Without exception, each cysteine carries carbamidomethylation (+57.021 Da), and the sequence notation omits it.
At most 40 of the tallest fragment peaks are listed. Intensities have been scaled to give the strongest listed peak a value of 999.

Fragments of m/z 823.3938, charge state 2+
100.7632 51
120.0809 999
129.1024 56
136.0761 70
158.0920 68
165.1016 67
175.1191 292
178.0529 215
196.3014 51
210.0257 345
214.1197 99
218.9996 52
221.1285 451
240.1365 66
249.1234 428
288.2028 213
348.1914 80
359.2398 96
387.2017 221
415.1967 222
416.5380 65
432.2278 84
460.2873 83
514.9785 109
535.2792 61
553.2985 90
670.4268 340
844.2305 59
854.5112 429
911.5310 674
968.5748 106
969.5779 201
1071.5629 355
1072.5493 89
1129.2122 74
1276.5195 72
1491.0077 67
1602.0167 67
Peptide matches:
#1 [Gln->pyro-Glu]-QGVFCCGPSPLTAIR (99%)
PTMs: cyclisation to pyroglutamate on the N-terminus
Calculated monoisotopic mass: 1644.7752 Da
Mass error: -1.3 ppm
Intensity explained: 57%
Source protein: Protein-glutamine gamma-glutamyltransferase 4 (TGM4, P49221)
Location: 358-372
Taxon: Homo sapiens
Observed mass: 1644.773 Da
Order not fixed by the main ion series: Q1-F4, P8-S9, P10-L11
Assignments:
- y1, 175.1191
- y2, 288.2028
- y3, 359.2398
- y4, 460.2873
- y6, 670.4268
- y8, 854.5112
- y9, 911.5310
- y10, 1071.5629
- b4, 415.1967
- y1-NH3, 158.0920
- a3, 240.1365
- a4, 387.2017
- Imm-F, 120.0809

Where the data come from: The sample was taken from Homo sapiens. Recorded for this sample: material: ejaculated spermatozoa. Fragmentation used: HCD.